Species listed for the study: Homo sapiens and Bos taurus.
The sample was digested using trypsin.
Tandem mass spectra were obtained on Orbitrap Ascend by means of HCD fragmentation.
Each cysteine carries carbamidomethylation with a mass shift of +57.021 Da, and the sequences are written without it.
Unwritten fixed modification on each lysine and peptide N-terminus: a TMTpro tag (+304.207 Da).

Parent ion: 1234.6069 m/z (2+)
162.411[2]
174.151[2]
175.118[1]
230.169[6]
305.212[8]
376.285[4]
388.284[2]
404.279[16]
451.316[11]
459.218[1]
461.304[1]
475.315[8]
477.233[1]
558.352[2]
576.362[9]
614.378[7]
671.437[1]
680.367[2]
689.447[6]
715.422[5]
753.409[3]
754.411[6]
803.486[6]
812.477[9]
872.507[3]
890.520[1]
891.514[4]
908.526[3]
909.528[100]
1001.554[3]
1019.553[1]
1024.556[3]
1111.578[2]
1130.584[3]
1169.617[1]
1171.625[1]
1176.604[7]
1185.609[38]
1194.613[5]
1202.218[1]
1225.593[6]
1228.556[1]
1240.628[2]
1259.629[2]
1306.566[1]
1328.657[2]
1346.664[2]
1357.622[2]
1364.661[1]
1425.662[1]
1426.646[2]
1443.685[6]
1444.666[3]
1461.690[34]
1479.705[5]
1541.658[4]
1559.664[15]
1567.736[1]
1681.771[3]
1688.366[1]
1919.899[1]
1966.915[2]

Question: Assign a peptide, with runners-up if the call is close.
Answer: VATLNS(+79.97)EEESDPPTYK [99%]

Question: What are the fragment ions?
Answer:
| m/z | ion |
|---|---|
| 451.32 | y1 |
| 614.38 | y2 |
| 715.42 | y3 |
| 812.48 | y4 |
| 909.53 | y5 |
| 1024.56 | y6 |
| 1111.58 | y7 |
| 1240.63 | y8 |
| 404.28 | b1 |
| 475.32 | b2 |
| 576.36 | b3 |
| 689.45 | b4 |
| 803.49 | b5 |
| 1228.56 | b8 |
| 1559.66 | b11 |
| 891.51 | y5-H2O |
| 1567.74 | y11-H3PO4 |
| 1681.77 | y12-H3PO4 |
| 558.35 | b3-H2O |
| 671.44 | b4-H2O |
| 872.51 | b6-H3PO4 |
| 1001.55 | b7-H3PO4 |
| 1130.58 | b8-H3PO4 |
| 1259.63 | b9-H3PO4 |
| 1346.66 | b10-H3PO4 |
| 1461.69 | b11-H3PO4 |
| 1541.66 | b11-H2O |
| 1919.90 | b15-H3PO4 |
| 376.29 | a1 |
| 1185.61 | prec-H3PO4++ |
| 1225.59 | prec-H2O++ |
| 459.22 | internal PPTY |
| 305.21 | intact tag |

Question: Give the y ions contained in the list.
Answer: y1, y2, y3, y4, y5, y6, y7 and y8.

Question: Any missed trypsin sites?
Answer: None were missed.

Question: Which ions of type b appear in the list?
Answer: b1, b2, b3, b4, b5, b8 and b11.